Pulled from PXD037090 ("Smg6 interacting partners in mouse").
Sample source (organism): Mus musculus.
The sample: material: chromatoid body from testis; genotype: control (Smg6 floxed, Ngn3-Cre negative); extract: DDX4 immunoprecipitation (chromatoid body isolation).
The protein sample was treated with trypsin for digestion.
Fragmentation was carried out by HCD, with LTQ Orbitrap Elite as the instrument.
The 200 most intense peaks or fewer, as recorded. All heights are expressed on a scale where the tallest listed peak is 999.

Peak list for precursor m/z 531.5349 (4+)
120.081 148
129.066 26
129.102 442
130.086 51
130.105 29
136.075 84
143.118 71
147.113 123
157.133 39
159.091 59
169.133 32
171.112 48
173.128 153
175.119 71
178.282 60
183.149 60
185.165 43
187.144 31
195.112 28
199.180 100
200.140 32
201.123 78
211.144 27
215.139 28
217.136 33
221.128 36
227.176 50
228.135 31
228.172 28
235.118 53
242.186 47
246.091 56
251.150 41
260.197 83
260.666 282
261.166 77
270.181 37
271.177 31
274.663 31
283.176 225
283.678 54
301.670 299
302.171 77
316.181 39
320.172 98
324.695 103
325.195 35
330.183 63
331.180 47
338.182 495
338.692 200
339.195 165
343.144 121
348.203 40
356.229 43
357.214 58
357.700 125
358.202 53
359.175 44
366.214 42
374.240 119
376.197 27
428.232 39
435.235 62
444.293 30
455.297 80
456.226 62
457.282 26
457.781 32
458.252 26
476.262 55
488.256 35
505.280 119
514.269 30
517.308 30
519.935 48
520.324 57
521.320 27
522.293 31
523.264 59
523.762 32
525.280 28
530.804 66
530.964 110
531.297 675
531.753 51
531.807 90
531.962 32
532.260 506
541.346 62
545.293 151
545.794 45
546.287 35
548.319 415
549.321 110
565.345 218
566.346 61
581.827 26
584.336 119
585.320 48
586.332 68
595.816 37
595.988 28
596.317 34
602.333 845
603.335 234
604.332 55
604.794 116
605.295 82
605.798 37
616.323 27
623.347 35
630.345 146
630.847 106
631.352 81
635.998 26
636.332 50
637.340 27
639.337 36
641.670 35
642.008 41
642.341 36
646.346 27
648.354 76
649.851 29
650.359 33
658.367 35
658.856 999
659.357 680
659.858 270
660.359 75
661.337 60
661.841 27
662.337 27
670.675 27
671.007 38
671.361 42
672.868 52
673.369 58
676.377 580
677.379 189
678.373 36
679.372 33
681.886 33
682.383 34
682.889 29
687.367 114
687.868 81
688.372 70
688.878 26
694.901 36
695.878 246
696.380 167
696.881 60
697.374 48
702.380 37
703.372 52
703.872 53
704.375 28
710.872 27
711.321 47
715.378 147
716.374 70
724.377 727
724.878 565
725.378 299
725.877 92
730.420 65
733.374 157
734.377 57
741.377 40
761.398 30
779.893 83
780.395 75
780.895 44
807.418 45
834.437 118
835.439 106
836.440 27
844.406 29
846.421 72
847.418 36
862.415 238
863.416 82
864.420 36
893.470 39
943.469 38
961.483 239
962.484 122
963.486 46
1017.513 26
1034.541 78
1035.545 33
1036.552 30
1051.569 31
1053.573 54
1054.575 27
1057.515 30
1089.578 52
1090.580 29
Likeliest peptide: SLHPLQMGGLKVEMPMNLK
Estimated probability: 99%
Other candidates: -
PTMs: none; Chemical formula: C93H159N25O25S3; Calculated monoisotopic mass: 2122.1101 Da; Precursor mass error: +0.2 ppm; Explained intensity: 66%; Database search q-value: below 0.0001; Source protein: Beta/gamma crystallin domain-containing protein 3 (Crybg3, Q80W49); Protein's organism: Mus musculus; Precursor neutral mass: 2122.110 Da
Fragment assignments:
- 658.856: y12++
- 602.333: y5
- 724.377: y13++
- 659.357: y12++ isotope
- 676.377: b6
- 724.878: y13++ isotope
- 338.182: b3
- 129.102: y1-H2O
- 548.319: b5
- 725.378: y13++ 2nd isotope
- 301.670: y5++
- 659.858: y12++ 2nd isotope
- 695.878: b13++
- 961.483: y8
- 862.415: y7
- 603.335: y5 isotope
- 338.692: b6++
- 677.379: b6 isotope
- 696.380: b13++ isotope
- 339.195: b6++ isotope
- 733.374: y6
- 173.128: a2
- 545.293: y9++
- 715.378: y13-H2O++
- 630.345: y11++
- 147.113: y1
- 962.484: y8 isotope
- 343.144: int PMN
- 374.240: y3
- 505.280: y4
- 687.367: b13-NH3++
- 549.321: b5 isotope
- 630.847: y11++ isotope
- 320.172: b3-H2O
- 725.877: y13++ 3rd isotope
- 779.893: y14-NH3++
- 260.197: y2
- 863.416: y7 isotope
- 631.352: y11++ 2nd isotope
- 687.868: b13-NH3++ isotope
- 1034.541: b10
- 201.123: b2
- 302.171: y5++ isotope
- 660.359: y12++ 3rd isotope
- 780.395: y14-NH3++ isotope
- 846.421: b8-H2O
- 143.118: int GL-CO
- 688.372: b13-NH3++ 2nd isotope
- 456.226: int PMNL
- 435.235: b4
- 183.149: int PL-CO
- 696.881: b13++ 2nd isotope
- 357.214: y3-NH3
- 520.324: a5
- 734.377: y6 isotope
- 246.091: int MN
- 476.262: int HPLQ
- 235.118: int HP
- 1089.578: y9
- 130.086: y1-NH3
- 171.112: int GL
- 242.186: y2-H2O
- 963.486: y8 2nd isotope
- 807.418: b7
- 545.794: y9++ isotope
- 780.895: y14-NH3++ 2nd isotope
- 359.175: int MNL
- 356.229: y3-H2O
- 642.008: y17+++ isotope
- 251.150: int LH
- 348.203: int LHP
- 893.470: y16++
- 943.469: y8-H2O
- 864.420: y7 2nd isotope
- 642.341: y17+++ 2nd isotope
- 847.418: b8-H2O isotope
- 658.367: b6-H2O
- 488.256: y4-NH3
- 641.670: y17+++
- 596.317: y16+++ isotope
- 1035.545: b10 isotope
- 200.140: int NL-CO
- 228.135: int NL
- 274.663: b5++
- 761.398: b14++
- 1036.552: b10 2nd isotope
- 649.851: y12-H2O++
- 1090.580: y9 isotope
- 844.406: y7-H2O
- 130.105: y1-H2O isotope
- 595.988: y16+++
- 228.172: int KV
- 211.144: int PL
- 1017.513: b10-NH3
- 688.878: b13-NH3++ 3rd isotope
- 581.827: b11++